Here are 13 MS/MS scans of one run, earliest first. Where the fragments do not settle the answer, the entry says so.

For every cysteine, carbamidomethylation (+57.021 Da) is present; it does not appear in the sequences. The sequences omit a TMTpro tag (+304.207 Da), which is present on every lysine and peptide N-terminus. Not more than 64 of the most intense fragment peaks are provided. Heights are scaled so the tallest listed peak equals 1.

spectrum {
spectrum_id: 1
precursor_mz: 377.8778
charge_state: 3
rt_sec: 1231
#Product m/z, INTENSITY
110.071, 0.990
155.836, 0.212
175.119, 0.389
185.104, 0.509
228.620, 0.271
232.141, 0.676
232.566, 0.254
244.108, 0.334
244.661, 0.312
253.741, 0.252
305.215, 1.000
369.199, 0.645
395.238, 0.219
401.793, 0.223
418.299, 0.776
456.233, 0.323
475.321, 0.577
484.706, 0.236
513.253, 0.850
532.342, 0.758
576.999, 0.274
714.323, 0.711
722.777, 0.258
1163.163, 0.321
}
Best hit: LGGSGSHGR (prob. 0.99)
Peak annotations: 305.215 = tag ion | 110.071 = Imm-H | 513.253 = y5 | 418.299 = b1 | 532.342 = b3 | 714.323 = y8 | 232.141 = y2 | 369.199 = y3 | 475.321 = b2 | 185.104 = y3(2+) | 175.119 = y1 | 456.233 = y4 | 228.620 = y4(2+)

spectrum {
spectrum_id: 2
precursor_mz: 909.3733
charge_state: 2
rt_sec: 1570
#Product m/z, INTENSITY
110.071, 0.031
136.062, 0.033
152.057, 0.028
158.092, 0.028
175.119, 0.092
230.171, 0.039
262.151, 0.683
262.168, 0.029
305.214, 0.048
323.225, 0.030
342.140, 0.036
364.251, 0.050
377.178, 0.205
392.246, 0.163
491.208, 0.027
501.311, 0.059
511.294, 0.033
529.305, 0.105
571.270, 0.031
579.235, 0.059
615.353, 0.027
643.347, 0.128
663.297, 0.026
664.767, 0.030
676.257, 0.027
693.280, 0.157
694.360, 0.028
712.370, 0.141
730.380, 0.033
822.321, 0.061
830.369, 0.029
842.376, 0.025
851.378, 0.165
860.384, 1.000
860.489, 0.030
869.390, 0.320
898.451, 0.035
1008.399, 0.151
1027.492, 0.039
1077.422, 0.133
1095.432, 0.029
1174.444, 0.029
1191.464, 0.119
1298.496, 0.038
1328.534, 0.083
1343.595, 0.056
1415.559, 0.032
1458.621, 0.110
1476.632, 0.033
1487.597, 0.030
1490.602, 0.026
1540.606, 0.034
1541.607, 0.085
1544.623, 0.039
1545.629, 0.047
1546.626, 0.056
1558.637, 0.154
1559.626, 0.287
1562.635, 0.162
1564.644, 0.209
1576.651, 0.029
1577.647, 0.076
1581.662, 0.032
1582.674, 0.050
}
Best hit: SHNS(ph)WENSDDSR (prob. 0.99)
Peak annotations: 860.384 = p-H3PO4(2+) | 262.151 = y2 | 377.178 = y3 | 392.246 = b1 | 693.280 = y6 | 1008.399 = y8 | 712.370 = b4-H3PO4 | 1077.422 = y9-H3PO4 | 643.347 = b3 | 1191.464 = y10-H3PO4 | 1458.621 = b10-H3PO4 | 529.305 = b2 | 175.119 = y1 | 1328.534 = y11-H3PO4 | 822.321 = y7 | 501.311 = a2 | 579.235 = y5 | 1343.595 = b9-H3PO4 | 364.251 = a1 | 305.214 = tag ion | 1027.492 = b6-H3PO4 | 898.451 = b5-H3PO4 | 511.294 = b2-H2O | 571.270 = b7-H3PO4(2+) | 110.071 = Imm-H | 664.767 = y11-H3PO4(2+) | 158.092 = y1-NH3 | 676.257 = y6-NH3 | 615.353 = a3

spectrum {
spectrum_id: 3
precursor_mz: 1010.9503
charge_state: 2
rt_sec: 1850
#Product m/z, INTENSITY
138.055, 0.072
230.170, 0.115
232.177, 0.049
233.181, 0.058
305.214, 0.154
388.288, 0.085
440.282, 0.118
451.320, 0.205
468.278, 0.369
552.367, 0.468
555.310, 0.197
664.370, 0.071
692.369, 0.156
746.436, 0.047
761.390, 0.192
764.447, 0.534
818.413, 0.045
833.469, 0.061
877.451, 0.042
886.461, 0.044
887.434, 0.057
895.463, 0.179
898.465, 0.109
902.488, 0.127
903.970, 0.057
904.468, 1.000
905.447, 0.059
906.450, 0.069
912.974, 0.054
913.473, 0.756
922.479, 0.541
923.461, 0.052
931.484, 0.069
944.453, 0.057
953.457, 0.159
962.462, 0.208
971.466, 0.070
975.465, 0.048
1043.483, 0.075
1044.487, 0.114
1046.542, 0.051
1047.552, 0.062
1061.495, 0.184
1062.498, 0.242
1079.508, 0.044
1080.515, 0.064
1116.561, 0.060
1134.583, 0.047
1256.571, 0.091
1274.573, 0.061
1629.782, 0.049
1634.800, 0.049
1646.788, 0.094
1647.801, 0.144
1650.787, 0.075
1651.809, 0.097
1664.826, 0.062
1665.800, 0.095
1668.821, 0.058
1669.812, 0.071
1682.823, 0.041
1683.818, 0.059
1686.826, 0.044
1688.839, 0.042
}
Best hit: YSHSGSS(ph)S(ph)PDTK (prob. 0.60); else YSHS(ph)GSSS(ph)PDTK (prob. 0.25); else YSHSGS(ph)SS(ph)PDTK (prob. 0.10)
The fragments leave the site open.
Peak annotations (top candidate): 764.447 = y4 | 552.367 = y2 | 468.278 = b1 | 451.320 = y1 | 555.310 = b2 | 761.390 = b4-H2O | 895.463 = a6 | 692.369 = b3 | 305.214 = tag ion | 440.282 = a1 | 664.370 = a3 | 833.469 = y5-H3PO4 | 905.447 = b6-H2O | 923.461 = b6 | 746.436 = y4-H2O | 818.413 = b5-H2O

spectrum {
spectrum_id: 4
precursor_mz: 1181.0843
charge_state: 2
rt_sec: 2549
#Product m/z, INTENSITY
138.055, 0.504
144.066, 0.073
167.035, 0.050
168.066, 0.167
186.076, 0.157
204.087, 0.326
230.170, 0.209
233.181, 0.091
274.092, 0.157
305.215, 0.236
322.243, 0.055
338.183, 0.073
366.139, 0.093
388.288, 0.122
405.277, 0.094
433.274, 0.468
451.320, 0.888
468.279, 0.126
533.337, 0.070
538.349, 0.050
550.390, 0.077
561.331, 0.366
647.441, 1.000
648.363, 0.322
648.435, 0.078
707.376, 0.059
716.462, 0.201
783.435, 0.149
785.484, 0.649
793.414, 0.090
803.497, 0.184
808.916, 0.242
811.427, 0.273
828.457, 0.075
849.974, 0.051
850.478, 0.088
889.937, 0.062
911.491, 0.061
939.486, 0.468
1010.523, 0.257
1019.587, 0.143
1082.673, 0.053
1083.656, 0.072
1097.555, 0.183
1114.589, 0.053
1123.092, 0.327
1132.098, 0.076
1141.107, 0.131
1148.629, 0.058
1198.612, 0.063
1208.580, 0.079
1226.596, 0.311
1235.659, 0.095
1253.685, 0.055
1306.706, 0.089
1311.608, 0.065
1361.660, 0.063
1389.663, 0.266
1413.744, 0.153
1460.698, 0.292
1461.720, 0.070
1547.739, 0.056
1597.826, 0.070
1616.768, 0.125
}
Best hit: QQSYQASEYASS(ph)PVK (prob. 0.99)
Peak annotations: 647.441 = y3 | 451.320 = y1 | 939.486 = b5 | 433.274 = b1 | 561.331 = b2 | 648.363 = b3 | 1226.596 = b8 | 1460.698 = b10 | 811.427 = b4 | 1389.663 = b9 | 1010.523 = b6 | 305.215 = tag ion | 716.462 = y4-H3PO4 | 803.497 = y5-H3PO4 | 1097.555 = b7 | 783.435 = a4 | 405.277 = a1 | 793.414 = b4-H2O | 1208.580 = b8-H2O | 550.390 = y2 | 1132.098 = p-H3PO4(2+) | 533.337 = a2 | 1361.660 = a9 | 911.491 = a5 | 1547.739 = b11

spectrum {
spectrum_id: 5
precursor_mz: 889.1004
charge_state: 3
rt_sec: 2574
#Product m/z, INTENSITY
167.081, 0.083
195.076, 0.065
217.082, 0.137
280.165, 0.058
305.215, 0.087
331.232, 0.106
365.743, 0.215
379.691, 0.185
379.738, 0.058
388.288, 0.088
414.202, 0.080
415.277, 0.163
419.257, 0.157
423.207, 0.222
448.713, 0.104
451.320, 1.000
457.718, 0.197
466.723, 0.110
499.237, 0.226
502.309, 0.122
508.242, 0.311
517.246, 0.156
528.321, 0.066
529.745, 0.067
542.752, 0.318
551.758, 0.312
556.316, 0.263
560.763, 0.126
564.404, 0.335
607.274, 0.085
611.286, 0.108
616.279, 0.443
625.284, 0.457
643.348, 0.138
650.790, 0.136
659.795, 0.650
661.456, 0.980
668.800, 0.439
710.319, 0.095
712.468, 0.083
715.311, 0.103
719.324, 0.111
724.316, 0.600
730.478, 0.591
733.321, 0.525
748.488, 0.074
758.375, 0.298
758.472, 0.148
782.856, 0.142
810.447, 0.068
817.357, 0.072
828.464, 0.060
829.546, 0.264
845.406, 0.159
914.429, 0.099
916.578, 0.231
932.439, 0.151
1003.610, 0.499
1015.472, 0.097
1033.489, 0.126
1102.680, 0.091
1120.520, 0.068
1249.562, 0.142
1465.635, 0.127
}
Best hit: NHSDSSTSESEVSSVS(ph)PLK (prob. 0.99)
Peak annotations: 451.320 = y1 | 661.456 = y3 | 659.795 = b10-H2O(2+) | 724.316 = b11-H2O(2+) | 730.478 = y4-H3PO4 | 733.321 = b11(2+) | 1003.610 = y7-H3PO4 | 625.284 = b9(2+) | 616.279 = b9-H2O(2+) | 668.800 = b10(2+) | 564.404 = y2 | 551.758 = b8-H2O(2+) | 508.242 = b7-H2O(2+) | 758.375 = b4 | 829.546 = y5-H3PO4 | 556.316 = b2 | 916.578 = y6-H3PO4 | 423.207 = b5(2+) | 365.743 = y4-H3PO4(2+) | 457.718 = b6-H2O(2+) | 379.691 = b4(2+) | 415.277 = y5-H3PO4(2+) | 845.406 = b5 | 419.257 = b1 | 517.246 = b7(2+) | 932.439 = b6 | 782.856 = b12(2+) | 1249.562 = b9 | 643.348 = b3 | 217.082 = int SE | 1465.635 = b11 | 1033.489 = b7 | 560.763 = b8(2+) | 502.309 = y7-H3PO4(2+) | 466.723 = b6(2+) | 331.232 = y3(2+) | 914.429 = b6-H2O | 1015.472 = b7-H2O | 1102.680 = y8-H3PO4 | 305.215 = tag ion | 414.202 = b5-H2O(2+) | 810.447 = y4-H2O | 1120.520 = b8 | 528.321 = a2

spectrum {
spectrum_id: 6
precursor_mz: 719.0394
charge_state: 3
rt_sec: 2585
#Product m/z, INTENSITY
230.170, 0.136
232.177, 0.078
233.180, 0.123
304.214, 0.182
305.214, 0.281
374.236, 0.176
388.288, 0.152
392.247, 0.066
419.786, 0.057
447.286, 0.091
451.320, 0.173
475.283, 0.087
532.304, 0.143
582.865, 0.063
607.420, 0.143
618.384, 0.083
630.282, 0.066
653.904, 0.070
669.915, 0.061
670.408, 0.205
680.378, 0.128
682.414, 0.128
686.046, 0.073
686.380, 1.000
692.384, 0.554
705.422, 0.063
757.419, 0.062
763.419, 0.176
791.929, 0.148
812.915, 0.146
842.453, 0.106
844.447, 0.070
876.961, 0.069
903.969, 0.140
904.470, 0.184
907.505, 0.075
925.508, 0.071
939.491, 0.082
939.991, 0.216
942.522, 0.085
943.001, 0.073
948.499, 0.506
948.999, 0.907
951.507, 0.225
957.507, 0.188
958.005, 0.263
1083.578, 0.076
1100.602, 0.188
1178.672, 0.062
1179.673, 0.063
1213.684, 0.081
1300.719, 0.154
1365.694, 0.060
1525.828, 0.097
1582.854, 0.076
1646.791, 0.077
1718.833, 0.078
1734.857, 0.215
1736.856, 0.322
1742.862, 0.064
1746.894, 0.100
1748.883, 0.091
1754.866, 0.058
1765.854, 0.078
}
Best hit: S(ph)TGPGASLGTGYDRK (prob. 0.85); else ST(ph)GPGASLGTGYDRK (prob. 0.15)
The fragments leave the site open.
Peak annotations (top candidate): 686.380 = y10(2+) | 305.214 = tag ion | 1100.602 = y7 | 304.214 = y2(2+) | 763.419 = y12(2+) | 451.320 = y1 | 1300.719 = y9 | 791.929 = y13(2+) | 532.304 = b3-H3PO4 | 607.420 = y2 | 842.453 = y14(2+) | 1525.828 = y12 | 475.283 = b2-H3PO4 | 1213.684 = y8 | 1582.854 = y13 | 1083.578 = y7-NH3 | 925.508 = y5-NH3 | 844.447 = b7-H3PO4 | 630.282 = b3 | 705.422 = y3-NH3 | 757.419 = b6-H3PO4

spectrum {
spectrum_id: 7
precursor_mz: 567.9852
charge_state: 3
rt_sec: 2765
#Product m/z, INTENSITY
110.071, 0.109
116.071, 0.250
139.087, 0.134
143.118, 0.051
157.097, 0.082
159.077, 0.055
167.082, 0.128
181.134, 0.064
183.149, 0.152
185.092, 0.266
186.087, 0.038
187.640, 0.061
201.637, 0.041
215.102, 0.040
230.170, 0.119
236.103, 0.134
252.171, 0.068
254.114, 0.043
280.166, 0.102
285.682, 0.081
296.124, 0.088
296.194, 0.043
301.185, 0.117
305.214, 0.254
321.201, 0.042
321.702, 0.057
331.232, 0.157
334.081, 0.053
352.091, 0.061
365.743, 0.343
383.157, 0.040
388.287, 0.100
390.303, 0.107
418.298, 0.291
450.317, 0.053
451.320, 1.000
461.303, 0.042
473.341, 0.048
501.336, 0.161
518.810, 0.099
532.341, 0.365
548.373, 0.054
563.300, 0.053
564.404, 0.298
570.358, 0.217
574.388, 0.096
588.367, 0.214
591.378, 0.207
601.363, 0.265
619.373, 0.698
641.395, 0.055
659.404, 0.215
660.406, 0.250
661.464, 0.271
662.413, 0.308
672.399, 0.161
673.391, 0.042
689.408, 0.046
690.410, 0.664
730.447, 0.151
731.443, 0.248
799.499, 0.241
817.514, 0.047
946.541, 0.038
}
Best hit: INSAPSS(ph)PIK (prob. 0.95); else INSAPS(ph)SPIK (prob. 0.05)
The fragments leave the site open.
Peak annotations (top candidate): 451.320 = y1 | 619.373 = b3 | 690.410 = b4 | 532.341 = b2 | 365.743 = y4-H3PO4(2+) | 662.413 = a4 | 564.404 = y2 | 418.298 = b1 | 185.092 = int PS | 601.363 = b3-H2O | 305.214 = tag ion | 591.378 = a3 | 672.399 = b4-H2O | 331.232 = y3(2+) | 167.082 = int PS-H2O | 390.303 = a1 | 157.097 = int PS-CO | 352.091 = int PSS(ph) | 159.077 = int SA | 334.081 = int PSS(ph)-H2O | 817.514 = y5-H3PO4

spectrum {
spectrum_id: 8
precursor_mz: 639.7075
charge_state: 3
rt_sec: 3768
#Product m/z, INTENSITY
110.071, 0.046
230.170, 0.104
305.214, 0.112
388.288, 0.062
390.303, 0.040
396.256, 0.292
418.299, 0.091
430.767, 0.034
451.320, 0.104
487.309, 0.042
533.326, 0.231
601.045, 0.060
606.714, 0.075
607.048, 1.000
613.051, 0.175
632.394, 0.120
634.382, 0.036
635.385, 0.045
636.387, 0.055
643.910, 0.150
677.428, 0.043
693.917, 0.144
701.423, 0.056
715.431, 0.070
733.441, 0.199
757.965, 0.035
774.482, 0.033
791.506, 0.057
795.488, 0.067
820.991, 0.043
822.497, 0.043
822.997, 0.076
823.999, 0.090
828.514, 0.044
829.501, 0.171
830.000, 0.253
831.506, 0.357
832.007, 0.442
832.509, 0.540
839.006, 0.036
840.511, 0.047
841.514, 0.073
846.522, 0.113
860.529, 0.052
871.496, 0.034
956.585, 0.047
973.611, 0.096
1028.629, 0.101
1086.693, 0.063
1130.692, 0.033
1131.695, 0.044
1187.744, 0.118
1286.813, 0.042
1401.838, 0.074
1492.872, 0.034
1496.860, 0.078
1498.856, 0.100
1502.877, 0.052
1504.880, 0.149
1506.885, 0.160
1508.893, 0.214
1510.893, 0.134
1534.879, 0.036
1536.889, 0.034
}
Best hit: LDVTILS(ph)PSRK (prob. 0.99)
Peak annotations: 607.048 = p-H3PO4(3+) | 396.256 = y4(2+) | 533.326 = b2 | 733.441 = b4 | 643.910 = y9-H3PO4(2+) | 632.394 = b3 | 1187.744 = y8-H3PO4 | 846.522 = b5 | 305.214 = tag ion | 451.320 = y1 | 1028.629 = b7-H3PO4 | 973.611 = y6-H3PO4 | 418.299 = b1 | 1401.838 = y10-H3PO4 | 715.431 = b4-H2O | 1086.693 = y7-H3PO4 | 791.506 = y4 | 701.423 = y10-H3PO4(2+) | 860.529 = y5-H3PO4 | 828.514 = b5-H2O | 677.428 = y3-NH3 | 1286.813 = y9-H3PO4 | 487.309 = y6-H3PO4(2+) | 390.303 = a1 | 430.767 = y5-H3PO4(2+) | 774.482 = y4-NH3

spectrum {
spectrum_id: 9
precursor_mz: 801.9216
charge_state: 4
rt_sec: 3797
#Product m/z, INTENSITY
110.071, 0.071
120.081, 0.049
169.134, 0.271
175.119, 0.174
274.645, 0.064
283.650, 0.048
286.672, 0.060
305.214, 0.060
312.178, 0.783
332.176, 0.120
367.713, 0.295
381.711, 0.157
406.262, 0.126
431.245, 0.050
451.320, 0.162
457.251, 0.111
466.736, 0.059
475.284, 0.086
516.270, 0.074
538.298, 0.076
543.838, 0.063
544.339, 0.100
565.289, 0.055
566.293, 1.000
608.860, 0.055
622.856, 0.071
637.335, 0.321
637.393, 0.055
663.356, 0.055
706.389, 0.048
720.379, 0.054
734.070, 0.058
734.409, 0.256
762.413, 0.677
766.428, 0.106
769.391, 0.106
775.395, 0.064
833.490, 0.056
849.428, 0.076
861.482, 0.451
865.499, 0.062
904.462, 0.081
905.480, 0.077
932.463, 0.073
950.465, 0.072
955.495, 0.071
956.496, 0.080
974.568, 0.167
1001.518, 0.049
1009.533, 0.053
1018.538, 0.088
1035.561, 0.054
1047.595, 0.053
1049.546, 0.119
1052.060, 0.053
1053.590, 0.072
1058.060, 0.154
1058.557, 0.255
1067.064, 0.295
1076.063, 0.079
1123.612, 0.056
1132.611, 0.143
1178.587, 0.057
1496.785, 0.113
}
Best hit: TCPVVLPPETRPLNGLGPPST(ph)PLDHR (prob. 0.95); else TCPVVLPPETRPLNGLGPPS(ph)TPLDHR (prob. 0.05)
The fragments leave the site open.
Peak annotations (top candidate): 566.293 = b2 | 312.178 = y2 | 762.413 = b4 | 861.482 = b5 | 1067.064 = y20-H3PO4(2+) | 175.119 = y1 | 974.568 = b6 | 406.262 = b1 | 1018.538 = y19-H3PO4(2+) | 904.462 = y8-H3PO4 | 538.298 = a2 | 1053.590 = b17(2+) | 110.071 = Imm-H | 305.214 = tag ion | 1123.612 = y21-H3PO4(2+) | 833.490 = a5 | 720.379 = y6-H3PO4 | 1001.518 = y9-H3PO4

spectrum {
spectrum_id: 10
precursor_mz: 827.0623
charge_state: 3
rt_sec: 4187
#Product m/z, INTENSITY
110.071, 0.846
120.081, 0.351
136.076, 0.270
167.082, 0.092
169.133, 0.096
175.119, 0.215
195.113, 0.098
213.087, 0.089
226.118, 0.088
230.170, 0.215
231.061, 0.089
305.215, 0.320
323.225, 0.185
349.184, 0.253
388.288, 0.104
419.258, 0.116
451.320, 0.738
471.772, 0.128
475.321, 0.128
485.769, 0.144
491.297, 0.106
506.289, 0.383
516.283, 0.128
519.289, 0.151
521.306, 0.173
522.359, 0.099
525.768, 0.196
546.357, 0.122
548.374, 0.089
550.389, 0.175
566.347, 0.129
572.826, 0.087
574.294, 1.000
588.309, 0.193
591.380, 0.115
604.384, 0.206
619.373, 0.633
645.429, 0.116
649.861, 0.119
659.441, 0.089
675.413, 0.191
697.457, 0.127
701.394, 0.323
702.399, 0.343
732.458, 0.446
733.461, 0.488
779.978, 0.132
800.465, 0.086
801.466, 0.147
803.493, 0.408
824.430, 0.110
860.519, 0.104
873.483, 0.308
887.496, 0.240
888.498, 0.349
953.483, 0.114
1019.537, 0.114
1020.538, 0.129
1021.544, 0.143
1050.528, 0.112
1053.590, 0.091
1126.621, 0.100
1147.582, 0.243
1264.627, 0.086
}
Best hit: NSLLAGGDDDTMSVIS(ph)GISSR (prob. 0.99)
Peak annotations: 619.373 = b3 | 732.458 = b4 | 803.493 = b5 | 506.289 = b2 | 701.394 = y7-H3PO4 | 305.215 = tag ion | 349.184 = y3 | 1147.582 = b9 | 887.496 = y9-H3PO4 | 175.119 = y1 | 588.309 = y6-H3PO4 | 519.289 = y5 | 419.258 = b1 | 591.380 = a3 | 860.519 = b6 | 800.465 = y8-H3PO4

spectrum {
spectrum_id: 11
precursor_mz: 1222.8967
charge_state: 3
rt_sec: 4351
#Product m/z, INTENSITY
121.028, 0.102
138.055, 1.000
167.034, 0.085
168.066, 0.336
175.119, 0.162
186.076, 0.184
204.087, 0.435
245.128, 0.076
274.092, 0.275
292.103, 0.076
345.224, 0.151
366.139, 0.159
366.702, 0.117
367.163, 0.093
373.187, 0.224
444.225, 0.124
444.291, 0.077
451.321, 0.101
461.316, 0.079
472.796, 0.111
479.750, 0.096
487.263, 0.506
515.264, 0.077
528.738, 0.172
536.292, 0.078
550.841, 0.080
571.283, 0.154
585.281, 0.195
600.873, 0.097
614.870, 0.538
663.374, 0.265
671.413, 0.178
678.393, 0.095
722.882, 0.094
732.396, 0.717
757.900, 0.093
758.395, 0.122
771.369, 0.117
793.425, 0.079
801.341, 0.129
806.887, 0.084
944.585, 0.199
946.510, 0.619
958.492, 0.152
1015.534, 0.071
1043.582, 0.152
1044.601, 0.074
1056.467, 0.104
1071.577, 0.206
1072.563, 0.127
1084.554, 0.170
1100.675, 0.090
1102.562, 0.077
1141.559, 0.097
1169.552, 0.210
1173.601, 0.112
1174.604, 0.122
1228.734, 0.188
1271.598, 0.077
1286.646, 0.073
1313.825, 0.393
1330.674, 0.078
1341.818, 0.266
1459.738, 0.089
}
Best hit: RSDS(ph)PEIPFQAAAGPSDGLDASS(ph)PGNSFVGLR (prob. 0.95)
Peak annotations: 732.396 = b4-H3PO4 | 946.510 = y9 | 663.374 = b3 | 373.187 = int PFQ | 1169.552 = b7 | 1071.577 = b7-H3PO4 | 585.281 = b7(2+) | 528.738 = b6(2+) | 175.119 = y1 | 958.492 = b6-H3PO4 | 345.224 = y3 | 444.225 = int PFQA | 758.395 = b11-H3PO4(2+) isotope | 1174.604 = y12-H3PO4 isotope | 366.702 = b4-H3PO4(2+) | 771.369 = b10(2+) | 1173.601 = y12-H3PO4 | 1056.467 = b6 | 1141.559 = a7 | 479.750 = b6-H3PO4(2+) | 678.393 = y6 | 757.900 = b11-H3PO4(2+) | 806.887 = b11(2+) | 793.425 = b12-H3PO4(2+) | 461.316 = b1 | 536.292 = b7-H3PO4(2+) | 444.291 = y4 | 515.264 = int PFQAA | 1102.562 = y11-H3PO4 | 1015.534 = y10-H3PO4

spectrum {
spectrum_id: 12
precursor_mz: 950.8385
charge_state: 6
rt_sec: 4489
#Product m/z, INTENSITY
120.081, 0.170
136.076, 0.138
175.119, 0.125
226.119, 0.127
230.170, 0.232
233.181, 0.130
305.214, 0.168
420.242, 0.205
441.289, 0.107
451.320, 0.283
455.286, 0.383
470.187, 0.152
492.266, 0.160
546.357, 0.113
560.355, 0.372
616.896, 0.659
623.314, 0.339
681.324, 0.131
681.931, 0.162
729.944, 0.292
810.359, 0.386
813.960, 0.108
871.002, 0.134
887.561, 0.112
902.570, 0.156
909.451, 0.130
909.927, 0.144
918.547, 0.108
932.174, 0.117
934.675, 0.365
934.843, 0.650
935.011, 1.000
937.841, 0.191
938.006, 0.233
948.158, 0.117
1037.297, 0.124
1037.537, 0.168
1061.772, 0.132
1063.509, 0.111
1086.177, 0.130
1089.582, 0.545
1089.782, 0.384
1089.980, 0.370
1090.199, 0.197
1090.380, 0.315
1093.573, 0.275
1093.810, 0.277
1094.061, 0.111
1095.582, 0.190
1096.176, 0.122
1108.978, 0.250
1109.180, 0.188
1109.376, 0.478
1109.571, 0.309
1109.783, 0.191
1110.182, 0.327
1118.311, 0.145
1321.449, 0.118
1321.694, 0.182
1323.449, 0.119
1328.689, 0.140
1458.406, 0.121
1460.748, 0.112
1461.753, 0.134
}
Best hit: DGKPLLPEPEEKPKPRSES(ph)ELIDELSEDFDRSECK (prob. 0.40); else DGKPLLPEPEEKPKPRS(ph)ESELIDELSEDFDRSECK (prob. 0.40); else DGKPLLPEPEEKPKPRSESELIDELS(ph)EDFDRSECK (prob. 0.05)
The fragments leave the site open.
Peak annotations (top candidate): 616.896 = b6(2+) | 455.286 = b3(2+) | 560.355 = b5(2+) | 623.314 = y7(2+) | 729.944 = b8(2+) | 451.320 = y1 | 420.242 = b1 | 120.081 = Imm-F | 305.214 = tag ion | 492.266 = y5(2+) | 909.927 = y12(2+)

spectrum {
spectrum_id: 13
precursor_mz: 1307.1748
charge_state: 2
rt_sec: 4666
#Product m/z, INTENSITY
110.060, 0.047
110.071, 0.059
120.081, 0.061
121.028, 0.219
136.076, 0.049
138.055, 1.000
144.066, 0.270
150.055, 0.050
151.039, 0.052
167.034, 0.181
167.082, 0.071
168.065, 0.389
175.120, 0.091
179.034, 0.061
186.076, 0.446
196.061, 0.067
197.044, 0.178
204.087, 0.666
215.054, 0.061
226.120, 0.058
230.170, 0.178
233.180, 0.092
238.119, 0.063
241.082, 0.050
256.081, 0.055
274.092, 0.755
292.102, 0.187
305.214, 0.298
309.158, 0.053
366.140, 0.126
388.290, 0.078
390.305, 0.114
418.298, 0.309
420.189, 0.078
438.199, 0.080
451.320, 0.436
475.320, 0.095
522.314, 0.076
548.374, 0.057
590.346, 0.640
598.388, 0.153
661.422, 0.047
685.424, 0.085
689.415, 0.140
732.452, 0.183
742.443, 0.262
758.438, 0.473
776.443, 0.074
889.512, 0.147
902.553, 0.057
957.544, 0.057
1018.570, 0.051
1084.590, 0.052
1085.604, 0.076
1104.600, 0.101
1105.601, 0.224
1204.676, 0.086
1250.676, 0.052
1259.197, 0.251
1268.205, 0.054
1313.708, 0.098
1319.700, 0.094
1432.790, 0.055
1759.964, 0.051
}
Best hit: LGDVS(ph)PTQIDVSQFGSFK (prob. 0.70); else LGDVSPT(ph)QIDVSQFGSFK (prob. 0.30)
The fragments leave the site open.
Peak annotations (top candidate): 590.346 = b3 | 758.438 = b5-H3PO4 | 451.320 = y1 | 418.298 = b1 | 305.214 = tag ion | 742.443 = y4 | 598.388 = y2 | 889.512 = y5 | 689.415 = b4 | 390.305 = a1 | 1104.600 = y7 | 475.320 = b2 | 685.424 = y3 | 420.189 = int SQFG | 120.081 = Imm-F | 1084.590 = b8-H3PO4 | 661.422 = a4

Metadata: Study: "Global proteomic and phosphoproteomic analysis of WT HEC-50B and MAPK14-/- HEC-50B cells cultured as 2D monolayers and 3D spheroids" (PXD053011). Origin (species): Homo sapiens. Conditions of this sample: strain: HEC-50B; material: cells; time: 12 days culture; extract: phosphopeptides (Fe-NTA enrichment); mixed conditions: wild type and MAPK14 knockout, 2D monolayer and 3D spheroid; fraction: 2. Enzyme used for proteolysis: trypsin. Which instrument and fragmentation? Orbitrap Exploris 480 and HCD.